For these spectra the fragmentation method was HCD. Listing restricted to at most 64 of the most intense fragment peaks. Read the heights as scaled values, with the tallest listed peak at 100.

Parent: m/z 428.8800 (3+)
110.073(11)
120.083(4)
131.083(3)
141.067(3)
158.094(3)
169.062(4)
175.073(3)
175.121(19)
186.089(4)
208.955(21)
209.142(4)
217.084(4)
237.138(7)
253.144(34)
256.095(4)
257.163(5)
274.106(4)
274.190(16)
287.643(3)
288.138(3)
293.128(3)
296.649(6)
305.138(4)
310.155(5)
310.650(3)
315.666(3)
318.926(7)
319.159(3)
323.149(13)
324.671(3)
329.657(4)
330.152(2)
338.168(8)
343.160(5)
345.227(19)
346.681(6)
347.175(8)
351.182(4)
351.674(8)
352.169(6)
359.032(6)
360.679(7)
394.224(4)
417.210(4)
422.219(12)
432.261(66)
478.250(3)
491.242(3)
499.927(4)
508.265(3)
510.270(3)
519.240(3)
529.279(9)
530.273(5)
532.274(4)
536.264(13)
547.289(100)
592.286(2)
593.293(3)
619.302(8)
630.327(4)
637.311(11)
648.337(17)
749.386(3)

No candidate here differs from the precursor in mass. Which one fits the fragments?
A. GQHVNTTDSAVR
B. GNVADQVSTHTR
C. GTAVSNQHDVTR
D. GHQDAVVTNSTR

Answer: A

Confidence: 0.99
Annotated peaks: 110.073 immonium H, 158.094 a2, 169.062 b2-NH3, 175.121 y1, 186.089 b2, 209.142 int HV-CO, 217.084 int TD, 237.138 int HV, 256.095 int DSA-H2O, 257.163 y2-NH3, 274.106 int DSA, 274.190 y2, 305.138 b3-H2O, 310.155 b6-H2O++, 310.650 b6-NH3++, 315.666 y6-H2O++, 319.159 b6++, 323.149 b3, 324.671 y6++, 345.227 y3, 351.182 int HVN, 360.679 b7-H2O++, 394.224 a4, 422.219 b4, 432.261 y4, 508.265 a5, 519.240 b5-NH3, 529.279 y5-H2O, 536.264 b5, 547.289 y5, 619.302 b6-H2O, 630.327 y6-H2O, 637.311 b6, 648.337 y6, 749.386 y7